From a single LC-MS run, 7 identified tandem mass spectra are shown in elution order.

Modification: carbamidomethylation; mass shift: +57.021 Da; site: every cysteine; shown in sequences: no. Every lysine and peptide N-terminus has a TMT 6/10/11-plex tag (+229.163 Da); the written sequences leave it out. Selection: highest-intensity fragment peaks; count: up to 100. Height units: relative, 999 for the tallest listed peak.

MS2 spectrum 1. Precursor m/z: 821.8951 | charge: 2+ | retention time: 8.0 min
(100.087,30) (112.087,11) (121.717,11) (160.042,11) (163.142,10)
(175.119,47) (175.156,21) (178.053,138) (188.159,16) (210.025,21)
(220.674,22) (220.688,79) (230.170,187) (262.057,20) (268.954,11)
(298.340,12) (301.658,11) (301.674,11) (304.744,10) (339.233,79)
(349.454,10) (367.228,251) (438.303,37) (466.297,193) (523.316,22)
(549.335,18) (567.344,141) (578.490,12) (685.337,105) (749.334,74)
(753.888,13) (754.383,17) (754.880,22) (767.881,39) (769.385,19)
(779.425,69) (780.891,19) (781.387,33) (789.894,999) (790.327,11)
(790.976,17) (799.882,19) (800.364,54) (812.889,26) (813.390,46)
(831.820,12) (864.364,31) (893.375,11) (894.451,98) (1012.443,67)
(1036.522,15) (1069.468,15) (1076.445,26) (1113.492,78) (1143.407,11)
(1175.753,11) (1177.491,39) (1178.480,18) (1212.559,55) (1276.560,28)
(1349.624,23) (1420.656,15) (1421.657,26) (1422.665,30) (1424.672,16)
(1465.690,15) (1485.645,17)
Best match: HVTPDDAAGNNM[Oxidation]R
Confidence: secure
Other possibilities: nothing close
Assignments:
y1: 175.119
y7: 749.334
y8: 864.364
y10: 1076.445
y11: 1177.491
y12: 1276.560
b1: 367.228
b2: 466.297
b3: 567.344
b5: 779.425
b6: 894.451
b8: 1036.522
y7-CH4SO: 685.337
y8-CH4SO: 800.364
y10-CH4SO: 1012.443
y11-CH4SO: 1113.492
y12-CH4SO: 1212.559
b3-H2O: 549.335
a1: 339.233
a2: 438.303
p-CH4SO²⁺: 789.894
p-H2O²⁺: 812.889
immonium R-NH3: 112.087
whole tag: 230.170
p-H2O²⁺ 13C: 813.390

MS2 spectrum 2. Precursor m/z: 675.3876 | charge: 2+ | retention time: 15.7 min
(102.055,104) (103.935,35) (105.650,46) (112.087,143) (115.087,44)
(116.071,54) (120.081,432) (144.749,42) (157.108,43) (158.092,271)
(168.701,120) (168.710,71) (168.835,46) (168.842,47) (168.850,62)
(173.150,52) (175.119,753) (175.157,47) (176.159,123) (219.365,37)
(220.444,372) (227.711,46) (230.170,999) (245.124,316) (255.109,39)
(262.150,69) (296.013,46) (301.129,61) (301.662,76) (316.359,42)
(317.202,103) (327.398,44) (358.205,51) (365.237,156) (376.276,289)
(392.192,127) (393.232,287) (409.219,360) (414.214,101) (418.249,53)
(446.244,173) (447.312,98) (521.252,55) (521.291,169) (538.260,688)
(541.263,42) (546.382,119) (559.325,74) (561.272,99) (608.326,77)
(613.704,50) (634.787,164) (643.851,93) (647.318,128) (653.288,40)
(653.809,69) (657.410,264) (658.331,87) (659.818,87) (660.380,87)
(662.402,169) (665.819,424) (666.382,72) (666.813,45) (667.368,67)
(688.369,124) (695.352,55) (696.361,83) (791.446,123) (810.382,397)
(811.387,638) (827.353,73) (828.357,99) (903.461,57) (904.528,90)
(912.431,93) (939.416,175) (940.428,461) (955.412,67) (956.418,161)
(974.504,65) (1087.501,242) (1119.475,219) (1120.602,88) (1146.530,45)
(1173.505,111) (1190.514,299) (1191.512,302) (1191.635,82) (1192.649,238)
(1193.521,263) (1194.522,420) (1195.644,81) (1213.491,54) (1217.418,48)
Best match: SEIESQAK
Confidence: probable
Other possibilities: nothing close
Assignments:
y1: 376.276
y2: 447.312
y4: 662.402
y5: 791.446
y6: 904.528
b1: 317.202
b2: 446.244
b3: 559.325
b4: 688.369
b6: 903.461
b7: 974.504
a2: 418.249
a4: 660.380
p-H2O²⁺: 666.382
immonium E: 102.055
whole tag: 230.170
Probable co-eluting peptide: YQSSDEFSR, charge 2, m/z 674.32; its peaks: y1 175.119, y2 262.150, y3 409.219, b2 521.291, y4 538.260, b3 608.326, y5 653.288, b4 695.352, b5 810.382, y7 827.353, y8 955.412

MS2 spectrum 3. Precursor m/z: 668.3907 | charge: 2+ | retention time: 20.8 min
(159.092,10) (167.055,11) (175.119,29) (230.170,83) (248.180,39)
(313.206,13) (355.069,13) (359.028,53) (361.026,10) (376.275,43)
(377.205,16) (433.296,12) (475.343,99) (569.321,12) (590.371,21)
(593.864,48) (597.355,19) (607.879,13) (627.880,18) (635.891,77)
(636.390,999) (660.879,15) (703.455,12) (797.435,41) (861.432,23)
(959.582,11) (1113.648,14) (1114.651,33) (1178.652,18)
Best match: M[Oxidation]QQIDVK
Confidence: probable
Other possibilities: nothing close
Assignments:
y1: 376.275
y2: 475.343
y3: 590.371
y4: 703.455
b1: 377.205
b5: 861.432
b3-CH4SO: 569.321
b5-CH4SO: 797.435
p-CH4SO²⁺: 636.390
whole tag: 230.170

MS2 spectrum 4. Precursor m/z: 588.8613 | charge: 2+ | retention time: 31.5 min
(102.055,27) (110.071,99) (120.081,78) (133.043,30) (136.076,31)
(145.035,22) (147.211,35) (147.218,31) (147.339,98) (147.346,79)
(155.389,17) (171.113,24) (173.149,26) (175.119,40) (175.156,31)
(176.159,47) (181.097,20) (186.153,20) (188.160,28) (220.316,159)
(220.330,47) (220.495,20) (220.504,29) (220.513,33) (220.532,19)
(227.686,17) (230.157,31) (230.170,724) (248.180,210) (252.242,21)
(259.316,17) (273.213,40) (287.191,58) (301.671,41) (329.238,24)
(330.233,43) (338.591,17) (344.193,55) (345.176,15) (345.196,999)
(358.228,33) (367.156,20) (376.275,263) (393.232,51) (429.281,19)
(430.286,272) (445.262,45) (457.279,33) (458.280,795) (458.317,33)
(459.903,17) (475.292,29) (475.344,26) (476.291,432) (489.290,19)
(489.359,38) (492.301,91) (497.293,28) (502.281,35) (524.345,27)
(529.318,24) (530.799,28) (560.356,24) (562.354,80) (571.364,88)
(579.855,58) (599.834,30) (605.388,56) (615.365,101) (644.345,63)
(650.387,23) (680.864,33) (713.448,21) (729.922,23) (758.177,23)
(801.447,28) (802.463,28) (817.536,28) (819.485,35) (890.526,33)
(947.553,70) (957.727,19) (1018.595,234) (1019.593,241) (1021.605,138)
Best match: GASGLWK
Confidence: probable
Other possibilities: nothing close
Assignments:
y1: 376.275
y2: 562.354
y5: 819.485
y6: 890.526
b1: 287.191
b2: 358.228
b3: 445.262
b4: 502.281
b5: 615.365
b6: 801.447
y5-NH3: 802.463
a2: 330.233
p-H2O²⁺: 579.855
whole tag: 230.170

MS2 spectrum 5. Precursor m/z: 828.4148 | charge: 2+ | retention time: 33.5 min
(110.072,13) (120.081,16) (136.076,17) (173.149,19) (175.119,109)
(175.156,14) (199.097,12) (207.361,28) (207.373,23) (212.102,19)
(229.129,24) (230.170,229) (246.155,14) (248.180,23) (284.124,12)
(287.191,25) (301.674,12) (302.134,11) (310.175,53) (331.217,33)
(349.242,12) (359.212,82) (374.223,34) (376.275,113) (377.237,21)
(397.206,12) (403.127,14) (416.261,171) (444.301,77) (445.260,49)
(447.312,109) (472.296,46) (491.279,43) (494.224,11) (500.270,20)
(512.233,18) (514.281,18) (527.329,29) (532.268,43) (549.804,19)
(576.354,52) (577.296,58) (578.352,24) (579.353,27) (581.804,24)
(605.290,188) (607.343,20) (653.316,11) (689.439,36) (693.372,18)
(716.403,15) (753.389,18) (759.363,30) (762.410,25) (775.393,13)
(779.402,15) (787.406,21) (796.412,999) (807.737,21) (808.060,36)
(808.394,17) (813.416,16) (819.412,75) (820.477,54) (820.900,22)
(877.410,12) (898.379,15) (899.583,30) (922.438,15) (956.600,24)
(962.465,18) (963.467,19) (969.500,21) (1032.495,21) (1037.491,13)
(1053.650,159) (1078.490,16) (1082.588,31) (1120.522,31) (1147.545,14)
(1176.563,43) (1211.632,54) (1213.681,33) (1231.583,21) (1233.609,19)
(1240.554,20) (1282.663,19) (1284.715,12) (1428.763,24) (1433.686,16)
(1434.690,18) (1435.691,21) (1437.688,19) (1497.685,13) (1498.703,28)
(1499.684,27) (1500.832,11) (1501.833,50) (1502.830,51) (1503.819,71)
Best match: EIM[Oxidation]EEFTDAVAR
Confidence: secure
Other possibilities: nothing close
Assignments:
y1: 175.119
y2: 246.155
y4: 416.261
y7: 779.402
y9: 1037.491
b1: 359.212
b2: 472.296
b5: 877.410
b8: 1240.554
y2-NH3: 229.129
y10-CH4SO: 1120.522
y11-CH4SO: 1233.609
b5-CH4SO: 813.416
b8-CH4SO: 1176.563
a1: 331.217
a2: 444.301
p-CH4SO²⁺: 796.412
immonium F: 120.081
whole tag: 230.170

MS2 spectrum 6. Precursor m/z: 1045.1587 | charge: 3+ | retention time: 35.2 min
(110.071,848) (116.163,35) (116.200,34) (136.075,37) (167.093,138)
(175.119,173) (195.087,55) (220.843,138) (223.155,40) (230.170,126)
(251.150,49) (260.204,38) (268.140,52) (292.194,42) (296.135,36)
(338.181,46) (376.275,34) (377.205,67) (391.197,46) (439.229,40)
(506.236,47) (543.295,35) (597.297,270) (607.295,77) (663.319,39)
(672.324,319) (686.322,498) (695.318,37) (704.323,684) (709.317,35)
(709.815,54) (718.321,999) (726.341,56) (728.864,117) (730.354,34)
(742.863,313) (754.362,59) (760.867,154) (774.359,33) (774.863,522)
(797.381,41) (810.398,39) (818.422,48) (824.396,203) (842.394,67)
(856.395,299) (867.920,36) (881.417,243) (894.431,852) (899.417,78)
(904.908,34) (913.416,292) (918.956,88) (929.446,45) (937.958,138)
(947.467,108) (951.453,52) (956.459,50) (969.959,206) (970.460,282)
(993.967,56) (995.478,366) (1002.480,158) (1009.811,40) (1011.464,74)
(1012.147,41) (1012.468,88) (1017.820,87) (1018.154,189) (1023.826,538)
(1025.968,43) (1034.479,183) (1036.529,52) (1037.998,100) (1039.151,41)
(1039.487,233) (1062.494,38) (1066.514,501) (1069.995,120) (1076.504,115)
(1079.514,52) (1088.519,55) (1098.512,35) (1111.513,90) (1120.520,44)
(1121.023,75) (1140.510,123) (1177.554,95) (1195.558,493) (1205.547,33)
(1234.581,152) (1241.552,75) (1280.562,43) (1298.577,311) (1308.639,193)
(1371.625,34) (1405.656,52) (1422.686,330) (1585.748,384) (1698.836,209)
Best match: M[Oxidation]TEFQEETGHLYNLEATPAEGTTYR
Confidence: secure
Other possibilities: nothing close
Assignments:
y1: 175.119
y2: 338.181
y3: 439.229
y5: 597.297
y6: 726.341
y7: 797.381
y8: 894.431
y9: 995.478
y10: 1066.514
y11: 1195.558
y12: 1308.639
y13: 1422.686
y14: 1585.748
y15: 1698.836
b1: 377.205
b3: 607.295
b4: 754.362
b6: 1011.464
b7: 1140.510
b8: 1241.552
b9: 1298.577
b10²⁺: 718.321
b11²⁺: 774.863
b12²⁺: 856.395
b13²⁺: 913.416
b14²⁺: 969.959
b15²⁺: 1034.479
b16²⁺: 1069.995
b17²⁺: 1120.520
y6-NH3: 709.317
y11-H2O: 1177.554
y13-NH3: 1405.656
y17-H2O²⁺: 937.958
b3-CH4SO: 543.295
b5-CH4SO: 818.422
b6-CH4SO: 947.467
b7-CH4SO: 1076.504
b9-CH4SO: 1234.581
b9-H2O: 1280.562
b10-NH3²⁺: 709.815
b13-NH3²⁺: 904.908
b15-NH3²⁺: 1025.968
b17-H2O²⁺: 1111.513
p-CH4SO³⁺: 1023.826
p-H2O³⁺: 1039.151
p-NH3³⁺: 1039.487
GH-CO internal: 167.093
GH internal: 195.087
HL-CO internal: 223.155
HL internal: 251.150
TGH internal: 296.135
LYN internal: 391.197
immonium H: 110.071
immonium Y: 136.075
whole tag: 230.170
b14²⁺ 13C: 970.460
b6 13C: 1012.468
b17²⁺ 13C: 1121.023

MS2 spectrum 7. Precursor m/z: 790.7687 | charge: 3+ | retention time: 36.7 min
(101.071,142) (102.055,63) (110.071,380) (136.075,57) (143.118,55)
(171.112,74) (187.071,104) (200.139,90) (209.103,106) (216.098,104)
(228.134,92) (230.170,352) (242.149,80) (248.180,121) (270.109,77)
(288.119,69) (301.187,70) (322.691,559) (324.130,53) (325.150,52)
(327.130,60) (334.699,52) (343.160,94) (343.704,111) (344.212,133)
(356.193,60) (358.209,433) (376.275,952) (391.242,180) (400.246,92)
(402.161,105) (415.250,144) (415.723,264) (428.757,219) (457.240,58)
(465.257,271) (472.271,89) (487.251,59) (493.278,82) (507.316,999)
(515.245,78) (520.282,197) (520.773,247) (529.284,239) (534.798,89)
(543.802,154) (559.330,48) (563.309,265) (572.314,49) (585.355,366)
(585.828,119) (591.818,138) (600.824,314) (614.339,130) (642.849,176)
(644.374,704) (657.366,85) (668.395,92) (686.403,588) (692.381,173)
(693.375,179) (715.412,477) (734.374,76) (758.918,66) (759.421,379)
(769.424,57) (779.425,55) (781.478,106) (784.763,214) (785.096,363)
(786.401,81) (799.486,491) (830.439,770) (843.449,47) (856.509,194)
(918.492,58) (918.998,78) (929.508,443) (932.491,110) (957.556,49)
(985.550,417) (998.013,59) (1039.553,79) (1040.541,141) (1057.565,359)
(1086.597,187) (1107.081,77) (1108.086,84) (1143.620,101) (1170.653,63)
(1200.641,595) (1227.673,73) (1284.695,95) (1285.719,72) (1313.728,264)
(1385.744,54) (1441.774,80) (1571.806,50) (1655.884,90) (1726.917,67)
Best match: NAGLTIGETGGIQVDAHMK
Confidence: secure
Other possibilities: nothing close
Assignments:
y1: 376.275
y2: 507.316
y3: 644.374
y3²⁺: 322.691
y4: 715.412
y4²⁺: 358.209
y5: 830.439
y5²⁺: 415.723
y6: 929.508
y6²⁺: 465.257
y7: 1057.565
y7²⁺: 529.284
y8: 1170.653
y8²⁺: 585.828
y9: 1227.673
y9²⁺: 614.339
y10: 1284.695
y10²⁺: 642.849
y11: 1385.744
y11²⁺: 693.375
y13: 1571.806
y13²⁺: 786.401
b1: 344.212
b2: 415.250
b3: 472.271
b4: 585.355
b5: 686.403
b6: 799.486
b7: 856.509
b8: 985.550
b9: 1086.597
b10: 1143.620
b11: 1200.641
b12: 1313.728
b13: 1441.774
b15: 1655.884
b16: 1726.917
b17²⁺: 932.491
b18²⁺: 998.013
y7-H2O: 1039.553
y7-NH3: 1040.541
y7-H2O²⁺: 520.282
y7-NH3²⁺: 520.773
b5-H2O: 668.395
b6-H2O: 781.478
a8: 957.556
p-H2O³⁺: 784.763
p-NH3³⁺: 785.096
GL-CO internal: 143.118
GL internal: 171.112
GE internal: 187.071
QV-CO internal: 200.139
AH internal: 209.103
TGG internal: 216.098
QV internal: 228.134
IQ internal: 242.149
GET-H2O internal: 270.109
GET internal: 288.119
DAH internal: 324.130
QVD internal: 343.160
GGIQ internal: 356.193
immonium Q: 101.071
immonium E: 102.055
immonium H: 110.071
whole tag: 230.170

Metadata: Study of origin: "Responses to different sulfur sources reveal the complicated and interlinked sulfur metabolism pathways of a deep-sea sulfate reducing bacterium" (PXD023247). Sample source (organism): Oceanidesulfovibrio marinus. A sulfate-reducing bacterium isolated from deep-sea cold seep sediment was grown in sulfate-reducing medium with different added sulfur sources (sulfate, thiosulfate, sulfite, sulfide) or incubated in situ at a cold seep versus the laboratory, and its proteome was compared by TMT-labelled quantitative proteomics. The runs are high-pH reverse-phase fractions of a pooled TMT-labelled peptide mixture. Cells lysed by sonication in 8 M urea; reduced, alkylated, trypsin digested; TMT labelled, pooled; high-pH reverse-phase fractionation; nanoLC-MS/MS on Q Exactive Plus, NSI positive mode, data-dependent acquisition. The sample: run type: fraction series; strain: CS1; material: cells. Digested with trypsin. MS2 spectra: HCD, acquired on Q Exactive Plus.